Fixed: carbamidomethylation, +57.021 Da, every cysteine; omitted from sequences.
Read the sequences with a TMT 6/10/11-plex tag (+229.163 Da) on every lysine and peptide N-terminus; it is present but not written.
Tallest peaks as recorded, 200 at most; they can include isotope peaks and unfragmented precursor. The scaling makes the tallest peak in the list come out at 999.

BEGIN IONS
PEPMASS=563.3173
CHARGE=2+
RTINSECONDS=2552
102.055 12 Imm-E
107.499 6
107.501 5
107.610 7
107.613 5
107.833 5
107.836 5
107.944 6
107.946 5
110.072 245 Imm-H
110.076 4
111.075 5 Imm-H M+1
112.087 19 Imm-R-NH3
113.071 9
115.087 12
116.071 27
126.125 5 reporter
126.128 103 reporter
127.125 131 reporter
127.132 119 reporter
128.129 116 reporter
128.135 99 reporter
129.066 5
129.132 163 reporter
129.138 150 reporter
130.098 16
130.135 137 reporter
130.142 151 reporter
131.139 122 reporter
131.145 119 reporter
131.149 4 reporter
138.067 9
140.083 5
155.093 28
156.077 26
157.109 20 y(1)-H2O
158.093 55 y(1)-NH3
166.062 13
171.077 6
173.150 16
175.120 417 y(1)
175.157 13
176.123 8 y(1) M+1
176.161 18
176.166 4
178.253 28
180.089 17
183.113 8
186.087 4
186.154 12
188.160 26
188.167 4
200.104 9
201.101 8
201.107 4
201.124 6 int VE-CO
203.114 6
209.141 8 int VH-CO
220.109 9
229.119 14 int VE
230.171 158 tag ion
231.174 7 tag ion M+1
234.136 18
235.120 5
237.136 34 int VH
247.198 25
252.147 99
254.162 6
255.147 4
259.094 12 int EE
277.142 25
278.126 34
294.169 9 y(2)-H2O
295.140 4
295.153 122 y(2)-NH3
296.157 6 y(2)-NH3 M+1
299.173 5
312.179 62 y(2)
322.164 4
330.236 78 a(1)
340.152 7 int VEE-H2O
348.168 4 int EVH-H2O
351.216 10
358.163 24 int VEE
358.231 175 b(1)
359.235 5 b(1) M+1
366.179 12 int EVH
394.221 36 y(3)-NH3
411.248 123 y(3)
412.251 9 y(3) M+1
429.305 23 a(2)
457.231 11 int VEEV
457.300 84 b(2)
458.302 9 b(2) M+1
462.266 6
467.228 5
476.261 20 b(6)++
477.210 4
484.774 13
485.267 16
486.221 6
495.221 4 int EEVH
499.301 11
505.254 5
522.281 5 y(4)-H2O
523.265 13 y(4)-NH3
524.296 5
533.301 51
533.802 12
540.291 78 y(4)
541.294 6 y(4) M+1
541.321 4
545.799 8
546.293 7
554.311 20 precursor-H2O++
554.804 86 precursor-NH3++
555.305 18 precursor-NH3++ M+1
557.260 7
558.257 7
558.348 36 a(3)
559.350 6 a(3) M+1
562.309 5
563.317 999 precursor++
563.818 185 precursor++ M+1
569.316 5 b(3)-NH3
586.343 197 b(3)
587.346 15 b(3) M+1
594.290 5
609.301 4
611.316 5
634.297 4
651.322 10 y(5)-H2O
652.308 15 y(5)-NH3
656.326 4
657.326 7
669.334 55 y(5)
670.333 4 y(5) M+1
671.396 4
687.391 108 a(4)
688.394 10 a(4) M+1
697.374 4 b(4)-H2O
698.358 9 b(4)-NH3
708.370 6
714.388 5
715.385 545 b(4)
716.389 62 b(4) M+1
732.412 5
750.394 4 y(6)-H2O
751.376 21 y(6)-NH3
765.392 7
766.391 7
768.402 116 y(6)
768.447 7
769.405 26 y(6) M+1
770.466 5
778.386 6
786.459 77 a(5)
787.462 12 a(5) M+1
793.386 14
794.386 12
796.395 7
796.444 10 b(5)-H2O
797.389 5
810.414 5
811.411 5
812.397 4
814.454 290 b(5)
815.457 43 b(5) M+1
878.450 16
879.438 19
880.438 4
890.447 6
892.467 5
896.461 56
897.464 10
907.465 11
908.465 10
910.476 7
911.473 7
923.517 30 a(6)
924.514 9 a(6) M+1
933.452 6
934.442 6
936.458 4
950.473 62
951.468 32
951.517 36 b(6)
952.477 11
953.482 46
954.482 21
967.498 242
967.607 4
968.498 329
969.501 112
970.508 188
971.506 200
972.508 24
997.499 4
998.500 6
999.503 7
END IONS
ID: QVEEVHR [99%]
Modifications: only the fixed ones
Formula: C45[13C]4H81N14[15N]O15
Theoretical neutral mass: 1124.6141 Da
Mass error: +5.3 ppm
Bonds covered: 6 of 6
Species: Desulfitobacterium hafniense
Order taken from the database: none

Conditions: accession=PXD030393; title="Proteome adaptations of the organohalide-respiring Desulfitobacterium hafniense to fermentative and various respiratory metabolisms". Material from Desulfitobacterium hafniense DCB-2 was analysed. Experimental condition: strain: DCB-2; material: cells; extract: OFF-Gel peptide fraction; fraction: 05. The protease used was trypsin. MS instrument: Orbitrap Fusion Lumos | fragmentation: HCD.